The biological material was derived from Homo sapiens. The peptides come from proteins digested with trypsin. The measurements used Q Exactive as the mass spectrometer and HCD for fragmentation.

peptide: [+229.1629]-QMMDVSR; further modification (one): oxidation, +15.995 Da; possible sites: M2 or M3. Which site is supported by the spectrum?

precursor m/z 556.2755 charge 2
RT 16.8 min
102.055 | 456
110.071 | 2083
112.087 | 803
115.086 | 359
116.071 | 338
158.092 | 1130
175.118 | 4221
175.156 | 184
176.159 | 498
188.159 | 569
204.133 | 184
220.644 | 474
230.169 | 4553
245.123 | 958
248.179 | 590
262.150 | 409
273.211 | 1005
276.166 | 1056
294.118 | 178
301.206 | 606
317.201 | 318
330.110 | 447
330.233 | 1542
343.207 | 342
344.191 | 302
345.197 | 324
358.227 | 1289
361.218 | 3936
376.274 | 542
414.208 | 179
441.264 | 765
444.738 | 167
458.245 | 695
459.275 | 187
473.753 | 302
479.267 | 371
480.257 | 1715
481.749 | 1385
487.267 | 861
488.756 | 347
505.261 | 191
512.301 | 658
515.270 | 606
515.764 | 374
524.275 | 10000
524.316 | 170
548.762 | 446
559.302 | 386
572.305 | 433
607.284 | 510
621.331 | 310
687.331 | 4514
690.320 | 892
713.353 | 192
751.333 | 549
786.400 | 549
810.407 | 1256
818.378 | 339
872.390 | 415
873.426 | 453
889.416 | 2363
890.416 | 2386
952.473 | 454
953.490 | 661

Putting the modification on M2 matches b(2) at 505.261 and y(5) at 607.284; putting it on M3 does not. It sits on M2: [+229.1629]-QM[+15.9949]MDVSR.

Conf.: 0.98
Peak labels: parent-CH4SO^2+ at 524.28, whole tag at 230.17, b(4)-CH4SO at 687.33, y(1) at 175.12, y(3) at 361.22, a(1) at 330.23, b(1) at 358.23, y(1)-NH3 at 158.09, y(2)-NH3 at 245.12, y(6)-CH4SO at 690.32, imm. R-NH3 at 112.09, b(2)-CH4SO at 441.26, b(4) at 751.33, b(5)-CH4SO at 786.40, y(5) at 607.28, b(6)-CH4SO at 873.43, b(3)-CH4SO at 572.31, y(2) at 262.15, y(3)-H2O at 343.21, y(3)-NH3 at 344.19, b(2) at 505.26